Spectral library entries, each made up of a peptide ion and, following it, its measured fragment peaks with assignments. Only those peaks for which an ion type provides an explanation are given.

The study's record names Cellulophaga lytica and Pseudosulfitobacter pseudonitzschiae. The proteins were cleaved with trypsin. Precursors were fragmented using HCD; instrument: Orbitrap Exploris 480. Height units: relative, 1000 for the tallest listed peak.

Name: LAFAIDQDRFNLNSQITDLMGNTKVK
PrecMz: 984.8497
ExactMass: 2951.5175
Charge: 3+
masses: [120.081, 129.103, 157.133, 185.128, 215.139, 332.199, 403.234, 646.390, 777.429, 803.411, 858.925, 867.439, 890.521, 923.477, 979.175, 1005.554, 1106.592, 1161.589, 1177.621, 1210.607, 1219.122, 1267.140, 1275.653, 1291.657, 1311.192, 1384.733, 1404.732]
heights: [507, 232, 215, 364, 162, 393, 553, 249, 441, 198, 159, 161, 320, 200, 158, 360, 1000, 228, 162, 194, 456, 172, 333, 180, 394, 152, 272]
ann: ["imm F", "y1-H2O", "a2", "b2", "internal IT", "b3", "b4", "y6", "y7", "b14^2", "b15-NH3^2", "b15^2", "y8", "y24^3", "prec-NH3^3", "y9", "y10", "y20^2", "b10", "y21-NH3^2", "y21^2", "y22-NH3^2", "y22^2", "b11", "y23^2", "y24^2", "b12"]
Probability: 0.99